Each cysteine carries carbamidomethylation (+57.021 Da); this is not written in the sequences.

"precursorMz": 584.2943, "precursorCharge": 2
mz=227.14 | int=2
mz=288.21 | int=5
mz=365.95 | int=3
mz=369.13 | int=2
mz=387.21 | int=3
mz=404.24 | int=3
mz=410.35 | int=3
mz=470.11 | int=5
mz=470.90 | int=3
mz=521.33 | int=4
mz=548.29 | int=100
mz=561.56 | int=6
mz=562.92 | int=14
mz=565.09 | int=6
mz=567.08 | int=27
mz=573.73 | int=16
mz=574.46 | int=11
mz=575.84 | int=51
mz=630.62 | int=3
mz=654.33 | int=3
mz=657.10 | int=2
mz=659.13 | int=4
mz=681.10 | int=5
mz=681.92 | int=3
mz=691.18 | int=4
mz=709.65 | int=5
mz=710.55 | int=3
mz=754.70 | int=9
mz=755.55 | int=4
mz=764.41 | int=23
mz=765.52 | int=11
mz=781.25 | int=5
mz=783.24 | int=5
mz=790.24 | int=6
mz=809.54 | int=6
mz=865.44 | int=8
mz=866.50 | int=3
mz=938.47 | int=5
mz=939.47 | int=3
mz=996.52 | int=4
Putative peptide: K(+43.01)MTPSYEIR
Certainty: favoured, 70%
Alternatives: (+43.01)-KMTPSYEIR, outside chance, 20%
Localization is not certain.
Source protein: ATP-dependent RNA helicase A (DHX9, Q08211); Protein's organism: Homo sapiens; Observed mass: 1166.574 Da
Fragment ions (first sequence): 764.41 y6+ | 765.52 y6+ iso1 | 865.44 y7+ | 288.21 y2+ | 996.52 y8+ | 404.24 b3+ | 387.21 b3-NH3+ | 866.50 y7+ iso1

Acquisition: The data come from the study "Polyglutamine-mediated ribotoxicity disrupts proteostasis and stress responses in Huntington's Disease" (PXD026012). The study's record names Homo sapiens and Mus musculus. Sample details: method: CID, ion trap MS/MS peak list (MaxQuant). The digesting enzyme was trypsin. Fragment tolerance: 0.5 m/z.